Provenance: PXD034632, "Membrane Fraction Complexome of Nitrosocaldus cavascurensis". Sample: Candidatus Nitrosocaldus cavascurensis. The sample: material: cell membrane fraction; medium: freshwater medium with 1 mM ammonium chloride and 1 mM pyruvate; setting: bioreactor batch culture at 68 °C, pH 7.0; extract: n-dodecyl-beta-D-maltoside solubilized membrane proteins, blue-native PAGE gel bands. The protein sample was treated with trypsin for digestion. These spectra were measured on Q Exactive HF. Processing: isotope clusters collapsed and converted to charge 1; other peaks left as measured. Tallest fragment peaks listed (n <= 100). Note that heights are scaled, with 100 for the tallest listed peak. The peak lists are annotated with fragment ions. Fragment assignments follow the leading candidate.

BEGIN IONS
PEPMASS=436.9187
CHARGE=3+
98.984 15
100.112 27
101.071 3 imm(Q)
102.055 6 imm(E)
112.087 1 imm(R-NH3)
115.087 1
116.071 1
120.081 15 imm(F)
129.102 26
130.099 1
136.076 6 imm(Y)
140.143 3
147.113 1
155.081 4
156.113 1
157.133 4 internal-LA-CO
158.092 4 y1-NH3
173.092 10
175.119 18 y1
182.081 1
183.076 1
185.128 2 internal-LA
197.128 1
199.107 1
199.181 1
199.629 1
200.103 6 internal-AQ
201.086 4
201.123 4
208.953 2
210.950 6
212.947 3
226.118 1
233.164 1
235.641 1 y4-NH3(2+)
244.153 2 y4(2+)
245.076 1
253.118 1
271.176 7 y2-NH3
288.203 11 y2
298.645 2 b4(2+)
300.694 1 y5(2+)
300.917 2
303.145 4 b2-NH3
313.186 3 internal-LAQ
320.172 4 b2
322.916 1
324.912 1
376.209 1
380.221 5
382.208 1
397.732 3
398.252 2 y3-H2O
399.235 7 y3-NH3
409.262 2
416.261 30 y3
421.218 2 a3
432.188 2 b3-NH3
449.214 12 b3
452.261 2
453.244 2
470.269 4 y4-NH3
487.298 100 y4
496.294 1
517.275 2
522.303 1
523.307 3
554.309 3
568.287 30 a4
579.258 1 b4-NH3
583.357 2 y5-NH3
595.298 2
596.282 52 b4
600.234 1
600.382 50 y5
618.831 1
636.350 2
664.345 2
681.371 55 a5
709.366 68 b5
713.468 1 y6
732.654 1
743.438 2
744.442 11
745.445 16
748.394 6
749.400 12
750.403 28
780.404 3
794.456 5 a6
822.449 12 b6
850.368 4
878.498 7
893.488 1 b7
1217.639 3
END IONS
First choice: YREFLLAQLR 99%
Modifications: none; Theoretical neutral mass: 1307.7350 Da; Precursor error: -0.6 ppm; Matched intensity: 68%; Taxon: Candidatus Nitrosocaldus; Measured neutral mass: 1307.734 Da; Order not shown by the fragments: Y1-R2